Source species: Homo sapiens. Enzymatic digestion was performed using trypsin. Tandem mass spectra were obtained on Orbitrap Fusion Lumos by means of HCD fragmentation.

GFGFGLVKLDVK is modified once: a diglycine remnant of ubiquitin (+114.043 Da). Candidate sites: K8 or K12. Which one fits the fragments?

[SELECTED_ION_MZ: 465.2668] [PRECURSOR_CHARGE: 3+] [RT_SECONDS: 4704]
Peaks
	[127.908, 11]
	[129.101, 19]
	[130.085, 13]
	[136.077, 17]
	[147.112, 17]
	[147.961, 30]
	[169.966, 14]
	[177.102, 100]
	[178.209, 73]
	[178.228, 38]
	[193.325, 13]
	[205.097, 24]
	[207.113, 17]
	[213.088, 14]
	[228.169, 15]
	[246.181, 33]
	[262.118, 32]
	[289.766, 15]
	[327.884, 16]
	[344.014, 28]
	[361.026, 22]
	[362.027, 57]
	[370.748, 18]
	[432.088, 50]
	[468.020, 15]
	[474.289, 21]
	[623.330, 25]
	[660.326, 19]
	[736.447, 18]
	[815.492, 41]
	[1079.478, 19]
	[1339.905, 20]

The peptide is GFGFGLVK(gg)LDVK; the site is K8. K8, not K12, is consistent with y1 at 147.112, y2 at 246.181 and y4 at 474.289.

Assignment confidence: 99%
Ion assignments:
* 147.11 = y1
* 246.18 = y2
* 474.29 = y4
* 815.49 = y6
* 205.10 = b2
* 262.12 = b3
* 129.10 = y1-H2O
* 130.09 = y1-NH3
* 228.17 = y2-H2O
* 177.10 = a2